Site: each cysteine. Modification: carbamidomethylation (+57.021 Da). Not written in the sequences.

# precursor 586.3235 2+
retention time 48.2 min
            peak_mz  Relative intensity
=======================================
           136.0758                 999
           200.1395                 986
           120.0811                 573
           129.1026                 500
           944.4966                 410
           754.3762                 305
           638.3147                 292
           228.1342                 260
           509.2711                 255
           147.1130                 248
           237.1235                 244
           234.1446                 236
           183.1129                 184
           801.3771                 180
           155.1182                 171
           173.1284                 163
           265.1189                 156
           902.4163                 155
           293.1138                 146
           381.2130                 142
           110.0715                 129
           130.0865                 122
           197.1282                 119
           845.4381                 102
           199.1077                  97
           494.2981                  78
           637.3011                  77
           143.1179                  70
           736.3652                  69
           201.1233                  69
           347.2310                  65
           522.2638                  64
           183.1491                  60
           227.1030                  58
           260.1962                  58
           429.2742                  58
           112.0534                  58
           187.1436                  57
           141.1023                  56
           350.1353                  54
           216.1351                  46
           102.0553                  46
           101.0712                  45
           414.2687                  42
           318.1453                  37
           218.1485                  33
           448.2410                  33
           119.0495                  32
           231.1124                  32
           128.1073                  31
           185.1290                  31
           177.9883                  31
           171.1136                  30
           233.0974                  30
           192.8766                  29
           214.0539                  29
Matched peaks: 120.0811: imm(F), 129.1026: y1-18, 130.0865: y1-17, 136.0758: imm(Y), 147.1130: y1, 173.1284: internal SL-28, 183.1129: internal SL-18, 200.1395: a2, 201.1233: internal SL, 228.1342: b2, 260.1962: y2, 347.2310: y3, 494.2981: y4, 845.4381: y7, 944.4966: y8
Best candidate: NIVYSTFSLK
Match confidence: 0.99
Mods: none
Precursor error: +3.4 ppm
Bond coverage: 6 of 9
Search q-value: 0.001
Protein match: Aldehyde oxidase and xanthine dehydrogenase (TPE_1114, S5ZTZ1)
Protein positions: 143-152
Precursor neutral mass: 1170.632 Da
Likely also present: KFYESVVTYEGAFSK [z=3] - 234.1446: y2, 381.2130: y3, 509.2711: y5, 638.3147: y6, 754.3762: b6, 801.3771: y7

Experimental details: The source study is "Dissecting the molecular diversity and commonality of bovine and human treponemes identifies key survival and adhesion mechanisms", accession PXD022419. The proteins were cleaved with trypsin. The peptides were measured on Q Exactive.